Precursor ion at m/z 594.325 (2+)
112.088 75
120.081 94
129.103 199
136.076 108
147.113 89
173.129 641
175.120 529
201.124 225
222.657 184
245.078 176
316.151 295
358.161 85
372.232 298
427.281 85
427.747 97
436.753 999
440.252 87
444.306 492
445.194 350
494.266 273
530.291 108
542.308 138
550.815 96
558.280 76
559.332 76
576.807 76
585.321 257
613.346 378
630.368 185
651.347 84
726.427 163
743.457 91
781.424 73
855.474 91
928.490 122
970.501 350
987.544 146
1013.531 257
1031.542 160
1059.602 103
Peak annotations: 436.753 = y7^2 | 173.129 = a2 | 175.120 = y1 | 444.306 = y3 | 613.346 = y5-17 | 445.194 = b4 | 970.501 = y8-17 | 372.232 = y6^2 | 316.151 = b3 | 494.266 = y8^2 | 585.321 = precursor-18^2 | 1013.531 = b9 | 201.124 = b2 | 630.368 = y5 | 245.078 = internal DE | 726.427 = y6-17 | 542.308 = y4-17 | 427.747 = y7-18^2 | 855.474 = y7-17 | 743.457 = y6 | 427.281 = y3-17 | 358.161 = internal LDE | 559.332 = y4 | 558.280 = b5 | 112.088 = immonium R-17
Top hit: SLDEIADLRR (almost certain, 99%)
Mods: none; Chemical formula: C49H86N16O18; Calculated monoisotopic mass: 1186.6306 Da; Matched intensity: 79%; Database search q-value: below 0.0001; From protein: Tyrosine--tRNA ligase (tyrS, Q72DH6); Residues: 267-276; Organism: Nitratidesulfovibrio vulgaris; Order taken from the database: S1-L2, L8-R9

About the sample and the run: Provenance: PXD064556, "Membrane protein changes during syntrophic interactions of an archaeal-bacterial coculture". Species in the dataset: Nitratidesulfovibrio vulgaris str. Hildenborough and Methanococcus maripaludis S2. The digesting enzyme was trypsin. Data were collected with HCD fragmentation on Orbitrap Exploris 480.